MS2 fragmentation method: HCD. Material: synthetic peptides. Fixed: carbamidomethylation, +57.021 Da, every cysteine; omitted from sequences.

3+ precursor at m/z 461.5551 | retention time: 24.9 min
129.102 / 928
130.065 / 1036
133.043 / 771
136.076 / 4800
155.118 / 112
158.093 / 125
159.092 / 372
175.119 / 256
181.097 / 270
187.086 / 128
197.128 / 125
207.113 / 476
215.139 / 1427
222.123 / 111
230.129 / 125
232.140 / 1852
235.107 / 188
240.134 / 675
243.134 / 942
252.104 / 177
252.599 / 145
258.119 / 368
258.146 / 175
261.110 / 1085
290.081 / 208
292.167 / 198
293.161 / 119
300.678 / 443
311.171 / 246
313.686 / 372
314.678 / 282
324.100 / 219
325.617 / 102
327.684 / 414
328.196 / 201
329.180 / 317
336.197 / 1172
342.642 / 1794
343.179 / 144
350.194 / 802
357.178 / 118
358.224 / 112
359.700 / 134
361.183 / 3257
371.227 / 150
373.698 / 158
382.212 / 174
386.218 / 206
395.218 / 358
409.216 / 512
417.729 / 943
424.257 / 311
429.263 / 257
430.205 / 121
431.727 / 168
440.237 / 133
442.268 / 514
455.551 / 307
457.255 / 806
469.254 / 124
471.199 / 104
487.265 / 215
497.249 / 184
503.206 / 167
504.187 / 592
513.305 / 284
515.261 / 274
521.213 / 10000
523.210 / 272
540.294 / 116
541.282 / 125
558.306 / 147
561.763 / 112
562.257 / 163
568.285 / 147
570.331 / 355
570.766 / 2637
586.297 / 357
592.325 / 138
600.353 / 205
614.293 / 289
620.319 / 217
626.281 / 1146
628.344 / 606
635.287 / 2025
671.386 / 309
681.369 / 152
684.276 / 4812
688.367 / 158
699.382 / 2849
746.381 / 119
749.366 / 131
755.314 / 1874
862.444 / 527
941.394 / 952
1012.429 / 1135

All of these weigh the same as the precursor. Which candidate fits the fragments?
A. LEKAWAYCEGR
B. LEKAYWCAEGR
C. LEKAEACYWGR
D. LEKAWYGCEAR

A, which is LEKAWAYCEGR. Looking at matched b and y ions, we get 23 for A, 12 for B, 10 for C and 12 for D.

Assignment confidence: almost certain, 99%
Labelled peaks: 175.119 y1, 232.140 y2, 361.183 y3, 181.097 y3(2+), 521.213 y4, 261.110 y4(2+), 684.276 y5, 342.642 y5(2+), 755.314 y6, 941.394 y7, 471.199 y7(2+), 1012.429 y8, 570.766 y9(2+), 635.287 y10(2+), 243.134 b2, 371.227 b3, 442.268 b4, 628.344 b5, 314.678 b5(2+), 699.382 b6, 350.194 b6(2+), 862.444 b7, 431.727 b7(2+), 158.093 y1-NH3, 503.206 y4-H2O, 504.187 y4-NH3, 252.104 y4-H2O(2+), 252.599 y4-NH3(2+), 561.763 y9-H2O(2+), 562.257 y9-NH3(2+), 626.281 y10-H2O(2+), 424.257 b4-H2O, 681.369 b6-H2O, 215.139 a2, 600.353 a5, 671.386 a6, 455.551 precursor-H2O(3+), 207.113 int(AY-CO), 235.107 int(AY), 240.134 int(EK-H2O), 258.146 int(EK), 290.081 int(CE), 311.171 int(EKA-H2O), 324.100 int(YC), 329.180 int(EKA), 386.218 int(KAW), 457.255 int(KAWA), 515.261 int(EKAW), 133.043 immonium C(cam), 136.076 immonium Y, 159.092 immonium W